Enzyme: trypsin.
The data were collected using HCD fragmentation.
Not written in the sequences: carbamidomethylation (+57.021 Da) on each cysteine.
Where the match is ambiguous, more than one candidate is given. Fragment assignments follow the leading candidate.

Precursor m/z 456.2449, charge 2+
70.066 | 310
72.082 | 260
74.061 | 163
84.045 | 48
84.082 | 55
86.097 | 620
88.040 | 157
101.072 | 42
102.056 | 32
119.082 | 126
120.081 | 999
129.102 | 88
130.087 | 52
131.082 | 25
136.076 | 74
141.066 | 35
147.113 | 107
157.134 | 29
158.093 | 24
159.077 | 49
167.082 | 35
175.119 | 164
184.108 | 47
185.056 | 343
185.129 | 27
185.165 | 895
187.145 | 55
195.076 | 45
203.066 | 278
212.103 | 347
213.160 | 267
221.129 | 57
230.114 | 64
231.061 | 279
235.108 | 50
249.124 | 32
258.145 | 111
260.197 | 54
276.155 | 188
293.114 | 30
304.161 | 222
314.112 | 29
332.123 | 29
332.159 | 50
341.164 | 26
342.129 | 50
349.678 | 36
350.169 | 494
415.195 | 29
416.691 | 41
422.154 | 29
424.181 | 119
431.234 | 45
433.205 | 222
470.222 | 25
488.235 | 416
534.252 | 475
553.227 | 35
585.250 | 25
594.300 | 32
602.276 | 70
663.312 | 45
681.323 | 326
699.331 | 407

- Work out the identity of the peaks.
  - 147.113: y1 +K
- 276.155: y2 +Q(deam)
- 488.235: y4 +PD
- 602.276: y5 +N
- 699.331: y6 +P
- 350.169: y6++
- 213.160: b2 +LV
- 129.102: y1-H2O
- 130.087: y1-NH3
- 258.145: y2-H2O
- 470.222: y4-H2O
- 585.250: y5-NH3
- 681.323: y6-H2O
- 341.164: y6-H2O++
- 185.165: a2
- 184.108: PN-CO internal
- 212.103: PN internal
- 342.129: PDQ(deam) internal
- 424.181: PNPD internal
- 553.227: PNPDQ(deam) internal
- 70.066: immonium P
- 72.082: immonium V
- 84.082: immonium K-NH3
- 86.097: immonium L/I
- 88.040: immonium D

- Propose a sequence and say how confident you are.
  LVPNPDQ(deam)K (prob. 99%)

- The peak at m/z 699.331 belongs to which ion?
  m/z 699.331, ion y6, the last 6 residues (PNPDQK), charge 1+.

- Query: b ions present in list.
  b2.

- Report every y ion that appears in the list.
  y1, y2, y4, y5 and y6.

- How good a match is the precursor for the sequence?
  -0.8 ppm, based on a calculated m/z of 456.2453.